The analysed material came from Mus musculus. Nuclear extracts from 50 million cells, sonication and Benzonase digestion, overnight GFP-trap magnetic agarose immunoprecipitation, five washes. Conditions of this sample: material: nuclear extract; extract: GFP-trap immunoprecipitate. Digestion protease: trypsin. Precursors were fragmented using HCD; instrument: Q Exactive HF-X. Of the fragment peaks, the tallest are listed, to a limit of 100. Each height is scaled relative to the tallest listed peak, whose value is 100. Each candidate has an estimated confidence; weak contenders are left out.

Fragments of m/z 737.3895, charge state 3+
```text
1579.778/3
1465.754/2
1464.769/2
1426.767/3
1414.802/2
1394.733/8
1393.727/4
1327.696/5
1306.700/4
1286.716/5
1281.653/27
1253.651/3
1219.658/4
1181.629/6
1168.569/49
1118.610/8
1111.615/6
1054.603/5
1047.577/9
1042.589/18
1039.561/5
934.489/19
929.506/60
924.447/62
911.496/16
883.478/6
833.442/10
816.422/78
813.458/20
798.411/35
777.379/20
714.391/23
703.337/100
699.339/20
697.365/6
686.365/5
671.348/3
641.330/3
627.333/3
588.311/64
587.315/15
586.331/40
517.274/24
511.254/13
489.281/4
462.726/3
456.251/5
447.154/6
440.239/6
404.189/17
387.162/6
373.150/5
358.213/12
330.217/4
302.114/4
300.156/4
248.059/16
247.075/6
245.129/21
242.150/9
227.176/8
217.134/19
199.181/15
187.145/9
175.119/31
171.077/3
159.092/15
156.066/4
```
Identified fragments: 175.119 y1 +R; 404.189 y3 +ND; 517.274 y4 +I; 588.311 y5 +A; 703.337 y6 +D; 816.422 y7 +L; 929.506 y8 +I; 1042.589 y9 +I; 1286.716 y11 +PF; 777.379 b7; 924.447 b8 +F; 462.726 b8(2+); 511.254 b9(2+) +P; 1168.569 b10 +F; 1281.653 b11 +I; 641.330 b11(2+); 1394.733 b12 +I; 387.162 y3-NH3; 798.411 y7-H2O; 911.496 y8-H2O; 456.251 y8-H2O(2+); 586.331 y10-H2O(2+); 1253.651 a11; 199.181 int(II-CO); 217.134 int(FP-CO); 227.176 int(II); 245.129 int(FP); 300.156 int(LDA); 358.213 int(PFI)
Match: KTLDDGFFPFIILDAINDR
P(correct): 0.99
Elemental formula: C103H156N24O30
Calculated mass: 2209.1419 Da
Precursor error: +2.1 ppm
Matched intensity: 73%
Bonds covered: 11 of 18
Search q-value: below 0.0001
Organism: Mus musculus
Observed mass: 2209.147 Da